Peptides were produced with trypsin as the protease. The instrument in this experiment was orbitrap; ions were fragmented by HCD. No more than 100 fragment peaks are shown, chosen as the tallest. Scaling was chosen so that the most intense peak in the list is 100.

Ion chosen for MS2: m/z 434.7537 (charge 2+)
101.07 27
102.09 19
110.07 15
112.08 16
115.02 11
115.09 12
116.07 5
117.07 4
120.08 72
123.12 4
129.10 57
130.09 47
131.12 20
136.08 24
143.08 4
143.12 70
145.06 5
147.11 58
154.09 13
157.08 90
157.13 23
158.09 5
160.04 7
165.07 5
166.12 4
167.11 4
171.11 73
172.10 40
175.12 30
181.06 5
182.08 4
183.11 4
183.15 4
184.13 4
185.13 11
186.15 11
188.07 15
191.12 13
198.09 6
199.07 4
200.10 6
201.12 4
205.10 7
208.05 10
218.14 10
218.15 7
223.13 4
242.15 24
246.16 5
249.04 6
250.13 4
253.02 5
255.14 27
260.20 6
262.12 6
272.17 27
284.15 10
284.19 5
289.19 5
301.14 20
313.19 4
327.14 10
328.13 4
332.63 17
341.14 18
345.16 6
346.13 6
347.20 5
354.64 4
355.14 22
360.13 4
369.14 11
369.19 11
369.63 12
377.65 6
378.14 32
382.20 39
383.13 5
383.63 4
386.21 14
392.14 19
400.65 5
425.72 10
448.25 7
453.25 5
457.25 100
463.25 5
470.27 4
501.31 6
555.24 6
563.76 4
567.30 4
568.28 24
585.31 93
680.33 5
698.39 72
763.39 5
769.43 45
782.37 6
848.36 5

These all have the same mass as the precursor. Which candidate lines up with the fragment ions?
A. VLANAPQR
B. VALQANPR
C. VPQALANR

B, peptide VALQANPR. Count of matched b and y ions: 4 for A, 9 for B and 2 for C.

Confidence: near certain
Peak assignments: y1 (175.12) | y2 (272.17) | y3 (386.21) | y4 (457.25) | y5 (585.31) | y6 (698.39) | y7 (769.43) | b2 (171.11) | b3 (284.19) | y1-NH3 (158.09) | y2-NH3 (255.14) | y3-NH3 (369.19) | y5-NH3 (568.28) | a2 (143.12) | internal ALQ (313.19) | imm Q (101.07)